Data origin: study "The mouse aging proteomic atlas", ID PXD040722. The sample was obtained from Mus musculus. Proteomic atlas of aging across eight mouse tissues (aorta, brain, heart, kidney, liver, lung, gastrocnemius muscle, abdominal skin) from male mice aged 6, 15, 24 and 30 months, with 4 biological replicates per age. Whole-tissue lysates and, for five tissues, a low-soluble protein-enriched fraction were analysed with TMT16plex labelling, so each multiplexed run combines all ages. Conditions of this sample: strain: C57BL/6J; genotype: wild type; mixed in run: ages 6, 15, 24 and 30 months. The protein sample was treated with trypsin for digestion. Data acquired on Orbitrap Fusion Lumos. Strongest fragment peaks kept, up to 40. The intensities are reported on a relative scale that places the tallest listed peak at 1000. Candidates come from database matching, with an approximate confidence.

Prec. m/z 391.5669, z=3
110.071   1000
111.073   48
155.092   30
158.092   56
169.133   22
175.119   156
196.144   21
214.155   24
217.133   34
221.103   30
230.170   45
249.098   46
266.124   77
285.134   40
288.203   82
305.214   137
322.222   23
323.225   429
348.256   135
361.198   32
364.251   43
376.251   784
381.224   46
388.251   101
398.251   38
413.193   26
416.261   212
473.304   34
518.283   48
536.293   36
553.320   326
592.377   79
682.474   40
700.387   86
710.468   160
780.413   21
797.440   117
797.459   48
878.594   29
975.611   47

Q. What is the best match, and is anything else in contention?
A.
1) [+304.2071]-APFHQLR [very high]

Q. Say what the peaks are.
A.
m/z 110.071: imm(H)
m/z 376.251: b1
m/z 553.320: y4
m/z 416.261: y3
m/z 175.119: y1
m/z 305.214: cleaved tag
m/z 348.256: a1
m/z 797.440: y6
m/z 700.387: y5
m/z 288.203: y2
m/z 592.377: a3
m/z 266.124: HQ internal
m/z 158.092: y1-17
m/z 111.073: imm(H)+i
m/z 285.134: FH internal
m/z 398.251: y3-18
m/z 536.293: y4-17
m/z 473.304: b2
m/z 413.193: FHQ internal
m/z 780.413: y6-17

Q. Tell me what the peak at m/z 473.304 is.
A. The signal at m/z 473.304 is annotated b2: the first 2 residues (AP), charge 1+.